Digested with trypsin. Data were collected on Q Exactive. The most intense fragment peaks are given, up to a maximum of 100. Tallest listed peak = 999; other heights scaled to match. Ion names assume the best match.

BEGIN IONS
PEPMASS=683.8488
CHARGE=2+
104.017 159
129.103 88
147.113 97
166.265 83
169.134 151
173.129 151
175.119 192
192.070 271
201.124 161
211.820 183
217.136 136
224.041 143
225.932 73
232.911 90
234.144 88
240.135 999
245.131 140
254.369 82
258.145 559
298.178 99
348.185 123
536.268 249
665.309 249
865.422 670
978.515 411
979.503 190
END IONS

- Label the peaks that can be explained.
  y1 +K: 147.113
y2 +S: 234.144
y3 +N: 348.185
y5 +ST: 536.268
y6 +E: 665.309
y8 +SL: 865.422
y9 +L: 978.515
b3 +GSL: 258.145
y1-H2O: 129.103
b3-H2O: 240.135
internal SL-CO: 173.129
internal SL: 201.124
internal LM-CO: 217.136
internal LM: 245.131

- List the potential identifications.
  GSLMLSLESTNSK (99%)

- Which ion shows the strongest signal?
  m/z 240.135, ion b3-H2O, the first 3 residues (GSL), charge 1+ after loss of water.

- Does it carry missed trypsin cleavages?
  None present.